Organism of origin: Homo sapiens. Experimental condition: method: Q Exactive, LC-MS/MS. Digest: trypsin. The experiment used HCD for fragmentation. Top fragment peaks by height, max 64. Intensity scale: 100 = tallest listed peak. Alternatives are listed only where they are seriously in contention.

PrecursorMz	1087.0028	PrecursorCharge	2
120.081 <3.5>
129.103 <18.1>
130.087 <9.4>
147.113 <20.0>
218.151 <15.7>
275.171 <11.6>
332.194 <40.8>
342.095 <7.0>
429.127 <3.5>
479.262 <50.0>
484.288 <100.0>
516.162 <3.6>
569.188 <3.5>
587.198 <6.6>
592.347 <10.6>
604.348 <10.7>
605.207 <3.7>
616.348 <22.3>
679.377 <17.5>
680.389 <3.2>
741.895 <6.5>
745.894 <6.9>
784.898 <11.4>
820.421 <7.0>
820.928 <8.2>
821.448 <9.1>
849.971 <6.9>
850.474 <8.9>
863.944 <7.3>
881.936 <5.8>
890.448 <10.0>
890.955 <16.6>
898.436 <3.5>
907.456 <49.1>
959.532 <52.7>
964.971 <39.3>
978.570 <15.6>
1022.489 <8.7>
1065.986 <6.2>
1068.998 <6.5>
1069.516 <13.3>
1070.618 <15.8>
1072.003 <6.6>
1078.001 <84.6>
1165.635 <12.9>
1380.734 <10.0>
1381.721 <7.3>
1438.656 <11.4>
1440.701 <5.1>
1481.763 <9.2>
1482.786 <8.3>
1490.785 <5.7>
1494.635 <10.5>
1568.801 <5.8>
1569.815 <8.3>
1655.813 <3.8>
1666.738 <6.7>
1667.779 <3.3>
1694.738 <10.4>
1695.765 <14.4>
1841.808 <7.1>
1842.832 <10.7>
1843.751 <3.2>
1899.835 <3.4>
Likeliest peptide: EDDSSASTSQSTRAASIFGGAK (confidence 99%)
Modifications: none
Calculated monoisotopic mass: 2171.9931 Da
From protein: Eukaryotic translation initiation factor 4B (EIF4B, P23588)
Residues: 344-365
Measured neutral mass: 2171.991 Da
Residues whose order the peaks leave open: S9-Q10, S11-R13
Fragment assignments: 120.081 [imm. F], 129.103 [y1-18], 130.087 [y1-17], 147.113 [y1], 218.151 [y2], 275.171 [y3], 332.194 [y4], 342.095 [b3-18], 429.127 [b4-18], 479.262 [y5], 516.162 [b5-18], 587.198 [b6-18], 592.347 [y6], 605.207 [b6], 679.377 [y7], 784.898 [y16^2], 820.421 [y17^2], 820.928 [y17^2+i], 821.448 [y9], 863.944 [y18^2], 898.436 [y19-18^2], 907.456 [y19^2], 959.532 [y10-18], 964.971 [y20^2], 1022.489 [y21^2], 1078.001 [precursor-18^2], 1165.635 [y12], 1380.734 [y14], 1481.763 [y15], 1494.635 [b15], 1568.801 [y16], 1569.815 [y16+i], 1694.738 [b17], 1841.808 [b18]